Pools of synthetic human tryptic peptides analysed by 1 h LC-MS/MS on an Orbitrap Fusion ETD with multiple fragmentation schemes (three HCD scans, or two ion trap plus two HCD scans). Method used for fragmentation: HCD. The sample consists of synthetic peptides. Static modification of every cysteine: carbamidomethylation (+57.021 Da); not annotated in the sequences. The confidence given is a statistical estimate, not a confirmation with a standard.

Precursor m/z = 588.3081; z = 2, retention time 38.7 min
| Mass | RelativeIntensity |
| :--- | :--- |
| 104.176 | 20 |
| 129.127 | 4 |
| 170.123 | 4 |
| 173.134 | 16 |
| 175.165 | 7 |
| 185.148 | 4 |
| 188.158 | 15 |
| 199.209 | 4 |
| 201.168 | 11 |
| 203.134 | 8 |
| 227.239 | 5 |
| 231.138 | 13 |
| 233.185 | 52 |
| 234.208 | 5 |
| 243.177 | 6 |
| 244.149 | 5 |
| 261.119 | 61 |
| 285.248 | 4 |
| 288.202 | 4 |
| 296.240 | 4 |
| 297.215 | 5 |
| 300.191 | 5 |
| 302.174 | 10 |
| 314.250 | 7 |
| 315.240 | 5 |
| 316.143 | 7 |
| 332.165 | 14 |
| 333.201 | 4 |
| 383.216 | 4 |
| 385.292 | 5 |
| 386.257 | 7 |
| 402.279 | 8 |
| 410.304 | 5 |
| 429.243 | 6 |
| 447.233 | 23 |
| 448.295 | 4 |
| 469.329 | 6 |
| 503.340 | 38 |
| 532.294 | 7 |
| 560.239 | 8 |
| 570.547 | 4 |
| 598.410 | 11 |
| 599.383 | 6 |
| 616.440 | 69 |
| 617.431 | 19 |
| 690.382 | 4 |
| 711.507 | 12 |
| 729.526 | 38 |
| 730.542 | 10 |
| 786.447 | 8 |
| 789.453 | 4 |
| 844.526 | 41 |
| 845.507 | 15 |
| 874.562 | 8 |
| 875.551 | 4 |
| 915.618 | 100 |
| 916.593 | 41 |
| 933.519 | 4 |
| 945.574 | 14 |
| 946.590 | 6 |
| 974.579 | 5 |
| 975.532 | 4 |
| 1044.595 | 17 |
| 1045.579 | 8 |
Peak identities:
288.202,y2
560.239,b5
Proposed peptides: {"MEADIITNLR": "possible, 60%", "anything else": "possible, 40%"}
Observed mass: 1174.602 Da